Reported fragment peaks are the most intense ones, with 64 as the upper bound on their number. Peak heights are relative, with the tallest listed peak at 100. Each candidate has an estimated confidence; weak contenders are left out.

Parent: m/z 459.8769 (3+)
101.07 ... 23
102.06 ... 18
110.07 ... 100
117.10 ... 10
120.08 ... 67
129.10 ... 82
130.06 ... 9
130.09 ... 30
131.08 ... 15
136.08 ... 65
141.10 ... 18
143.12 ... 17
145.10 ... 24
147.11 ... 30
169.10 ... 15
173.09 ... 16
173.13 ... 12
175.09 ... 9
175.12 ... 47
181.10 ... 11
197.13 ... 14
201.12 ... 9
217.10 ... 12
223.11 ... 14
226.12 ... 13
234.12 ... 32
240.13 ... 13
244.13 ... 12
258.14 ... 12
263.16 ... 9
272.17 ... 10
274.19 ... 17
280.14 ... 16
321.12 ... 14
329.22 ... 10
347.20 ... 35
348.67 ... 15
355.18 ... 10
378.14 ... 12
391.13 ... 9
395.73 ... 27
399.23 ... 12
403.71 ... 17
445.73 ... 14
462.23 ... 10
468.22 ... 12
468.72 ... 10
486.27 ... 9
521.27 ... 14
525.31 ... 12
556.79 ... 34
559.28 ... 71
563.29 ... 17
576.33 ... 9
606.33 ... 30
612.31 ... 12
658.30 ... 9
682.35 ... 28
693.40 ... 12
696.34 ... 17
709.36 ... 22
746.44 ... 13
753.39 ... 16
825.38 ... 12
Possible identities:
- NFYQEHPDATR: 0.99
PTMs: none
Molecular formula: C60H84N18O20
Intensity explained: 42%
Cleavages seen: 6 of 10
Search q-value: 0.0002
Species: Sparus aurata
Explained peaks: 101.07 immonium Q, 102.06 immonium E, 110.07 immonium H, 120.08 immonium F, 136.08 immonium Y, 175.12 y1, 223.11 y4-NH3^2+, 234.12 a2, 280.14 y5^2+, 347.20 y3, 348.67 y6^2+, 462.23 y4, 468.22 y8-H2O^2+, 468.72 y8-NH3^2+, 559.28 y5, 696.34 y6, 825.38 y7

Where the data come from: Material from Sparus aurata was analysed. Experimental condition: material: liver; trial: net handling; time: 45 days. Digestion was done with trypsin. Analysis was carried out on Q Exactive.